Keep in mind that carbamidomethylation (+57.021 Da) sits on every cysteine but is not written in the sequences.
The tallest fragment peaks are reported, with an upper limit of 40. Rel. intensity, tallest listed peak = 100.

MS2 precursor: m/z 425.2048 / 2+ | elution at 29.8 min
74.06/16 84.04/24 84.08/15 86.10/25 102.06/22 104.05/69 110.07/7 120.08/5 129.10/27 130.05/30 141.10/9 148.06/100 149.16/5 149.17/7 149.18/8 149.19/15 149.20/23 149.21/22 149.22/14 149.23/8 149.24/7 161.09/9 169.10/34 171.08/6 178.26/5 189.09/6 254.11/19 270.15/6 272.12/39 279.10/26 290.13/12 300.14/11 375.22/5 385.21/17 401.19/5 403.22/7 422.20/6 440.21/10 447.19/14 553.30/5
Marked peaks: 148.06 y1+ +E; 279.10 y2+ +M; 447.19 y4+ +PA; 189.09 b2+ +TS; 290.13 b3+ +T; 403.22 b4+ +I; 130.05 y1-H2O+; 171.08 b2-H2O+; 272.12 b3-H2O+; 385.21 b4-H2O+; 553.30 b6-H2O+; 74.06 a1+; 161.09 a2+; 375.22 a4+; 141.10 int PA-CO; 169.10 int PA; 300.14 int PAM; 84.04 E-H2O immonium; 86.10 L/I immonium; 102.06 E immonium; 104.05 M immonium
Match: TSTIPAME (confidence 0.99)
Theoretical neutral mass: 848.3950 Da; Explained intensity: 70%; From protein: Acyl-CoA dehydrogenase family member 10 (ACAD10, Q6JQN1); Residues: 434-441; Organism: Homo sapiens; Order not fixed by the main ion series: T1-S2, P5-A6

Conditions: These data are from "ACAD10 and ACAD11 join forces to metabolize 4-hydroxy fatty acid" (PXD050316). Source organism: Homo sapiens. The sample: material: cell lysate affinity pull-down; extract: anti-HA pull-down. Proteolysis: Glu-C. MS2 spectra: HCD, acquired on Orbitrap Fusion Lumos.